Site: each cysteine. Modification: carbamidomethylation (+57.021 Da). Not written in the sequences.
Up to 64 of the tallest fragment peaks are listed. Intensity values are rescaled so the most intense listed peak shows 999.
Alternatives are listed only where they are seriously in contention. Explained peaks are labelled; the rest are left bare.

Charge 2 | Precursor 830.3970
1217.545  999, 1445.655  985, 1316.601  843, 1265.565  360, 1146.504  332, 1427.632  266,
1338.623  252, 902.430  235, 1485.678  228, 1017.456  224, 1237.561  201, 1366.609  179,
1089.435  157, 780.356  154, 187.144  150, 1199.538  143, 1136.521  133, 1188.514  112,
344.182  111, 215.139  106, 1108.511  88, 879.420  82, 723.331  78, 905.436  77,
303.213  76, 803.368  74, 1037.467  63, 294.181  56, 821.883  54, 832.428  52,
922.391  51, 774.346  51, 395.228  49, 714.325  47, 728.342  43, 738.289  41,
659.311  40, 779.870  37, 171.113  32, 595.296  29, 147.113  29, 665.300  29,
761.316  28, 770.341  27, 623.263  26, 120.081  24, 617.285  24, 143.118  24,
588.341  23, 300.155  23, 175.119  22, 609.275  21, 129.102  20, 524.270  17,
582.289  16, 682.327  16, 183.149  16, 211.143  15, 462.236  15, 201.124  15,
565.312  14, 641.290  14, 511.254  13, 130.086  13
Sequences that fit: unidentified
Observed mass: 1658.779 Da

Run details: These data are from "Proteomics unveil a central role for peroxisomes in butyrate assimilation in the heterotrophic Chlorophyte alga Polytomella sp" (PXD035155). The sample was taken from Polytomella sp. SAG 198.80. Recorded for this sample: strain: SAG 198.80; material: cells; medium: HBP medium with butyrate (1 gC/L); time: exponential growth phase. Protein cleavage by trypsin. The spectra were recorded on Q Exactive HF.